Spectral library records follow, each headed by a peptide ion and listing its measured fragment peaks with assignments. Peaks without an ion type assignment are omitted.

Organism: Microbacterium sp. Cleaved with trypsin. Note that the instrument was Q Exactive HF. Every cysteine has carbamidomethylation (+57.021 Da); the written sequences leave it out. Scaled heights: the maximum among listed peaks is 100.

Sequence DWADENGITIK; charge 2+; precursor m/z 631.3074
88.040 4 a1
102.055 3 imm. E
129.102 29 y1-H2O
130.086 11 y1-NH3
143.118 16 internal GI-CO
147.113 19 y1
159.092 17 imm. W
171.113 15 internal GI
187.070 3 internal AD
274.118 100 a2
284.101 21 b2-H2O
302.113 42 b2
361.244 22 y3
373.147 3 b3
416.143 3 internal DENG
645.393 9 y6
756.420 4 y7-H2O
774.439 10 y7
889.470 28 y8
960.498 57 y9
Assignment confidence: 0.99

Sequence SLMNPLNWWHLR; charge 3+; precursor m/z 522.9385
159.092 4 imm. W
173.129 100 a2
175.119 13 y1
183.149 20 internal PL-CO
201.124 20 b2
211.144 6 internal PL
246.091 13 internal MN
288.203 4 y2
325.187 6 internal NPL
425.262 8 y3
611.338 12 y4
797.421 8 y5
911.463 23 y6
Assignment confidence: 0.99

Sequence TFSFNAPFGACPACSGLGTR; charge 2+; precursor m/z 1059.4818
158.093 2 y1-NH3
175.119 12 y1
186.087 3 internal NA
207.113 6 internal FS-CO
217.098 3 internal FS-H2O
217.134 8 internal PF-CO
221.129 25 a2
235.108 9 internal FS
245.130 6 internal PF
249.123 17 b2
262.118 10 internal FN
302.151 7 internal PFG
318.145 18 b3-H2O
333.189 9 y3
336.155 11 b3
349.152 9 internal SFN
373.188 6 internal APFG
420.187 11 internal SFNA
465.218 3 b4-H2O
503.296 6 y5
579.261 3 b5-H2O
580.245 7 b5-NH3
590.322 10 y6
650.293 11 b6-H2O
668.303 13 b6
750.361 7 y7
918.448 48 y9
1078.476 34 y10
1149.522 11 y11
1206.537 26 y12
1207.537 29 y12 isotope
1353.604 9 y13
1433.647 5 y14-NH3
1434.643 6 y14-NH3 isotope
1450.659 100 y14
1521.699 10 y15
1635.728 6 y16
Assignment confidence: 0.99

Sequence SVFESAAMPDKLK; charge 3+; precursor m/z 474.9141
102.055 4 imm. E
104.053 14 imm. M
120.081 54 imm. F
129.102 10 y1-H2O
130.086 3 y1-NH3
131.081 2 internal SA-CO
147.113 6 y1
159.076 5 internal SA
159.113 100 a2
187.108 14 b2
213.087 1 internal PD
230.114 7 internal SAA
249.123 23 internal FE-CO
260.196 2 y2
277.118 16 internal FE
341.184 9 internal PDK
346.139 4 internal FES-H2O
364.150 4 internal FES
388.290 4 y3
454.266 7 internal PDKL
600.372 23 y5
731.415 6 y6
802.455 6 y7
873.489 3 y8
960.520 14 y9
Assignment confidence: 0.99